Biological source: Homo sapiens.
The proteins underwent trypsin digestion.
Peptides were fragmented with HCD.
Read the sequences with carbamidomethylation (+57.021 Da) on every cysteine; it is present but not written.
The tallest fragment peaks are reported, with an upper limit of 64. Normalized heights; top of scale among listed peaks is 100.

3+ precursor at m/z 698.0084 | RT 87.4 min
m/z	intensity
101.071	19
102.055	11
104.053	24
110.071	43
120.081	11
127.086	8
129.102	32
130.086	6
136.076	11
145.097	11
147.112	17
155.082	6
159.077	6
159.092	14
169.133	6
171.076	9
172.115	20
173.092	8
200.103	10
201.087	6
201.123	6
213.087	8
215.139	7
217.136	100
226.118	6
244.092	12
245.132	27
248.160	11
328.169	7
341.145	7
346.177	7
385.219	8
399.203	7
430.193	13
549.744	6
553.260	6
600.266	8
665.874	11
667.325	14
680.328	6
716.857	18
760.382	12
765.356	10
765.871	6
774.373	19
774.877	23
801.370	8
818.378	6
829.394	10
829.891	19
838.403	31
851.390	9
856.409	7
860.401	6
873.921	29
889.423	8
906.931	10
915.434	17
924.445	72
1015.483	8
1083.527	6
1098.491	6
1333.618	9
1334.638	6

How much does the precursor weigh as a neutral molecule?
The neutral mass is 2091.003 Da, from (m/z − 1.00728) × 3.

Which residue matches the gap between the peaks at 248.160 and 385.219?
Taking the difference yields 137.059, in agreement with histidine (H), residue mass 137.059.

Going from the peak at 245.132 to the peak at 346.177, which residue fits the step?
The peaks are 101.045 apart, matching threonine (T) with residue mass 101.048.

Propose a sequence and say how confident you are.
MLTAQDVSYDEARNLHTK
Confidence: 99%
Competing matches: none in contention

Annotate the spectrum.
m/z 101.071: immonium Q
m/z 102.055: immonium E
m/z 104.053: immonium M
m/z 110.071: immonium H
m/z 129.102: y1-H2O
m/z 130.086: y1-NH3
m/z 136.076: immonium Y
m/z 145.097: internal TA-CO
m/z 147.112: y1
m/z 155.082: internal TA-H2O
m/z 173.092: internal TA
m/z 200.103: internal AQ
m/z 201.087: internal EA
m/z 215.139: internal LT
m/z 217.136: a2
m/z 244.092: internal QD
m/z 245.132: b2
m/z 248.160: y2
m/z 328.169: b3-H2O
m/z 346.177: b3
m/z 385.219: y3
m/z 399.203: b4-H2O
m/z 430.193: internal QDVS
m/z 667.325: y11++
m/z 716.857: y12++
m/z 774.373: y13++
m/z 774.877: y13++ isotope
m/z 829.394: y14-H2O++
m/z 829.891: y14-NH3++
m/z 838.403: y14++
m/z 873.921: y15++
m/z 915.434: y16-H2O++
m/z 924.445: y16++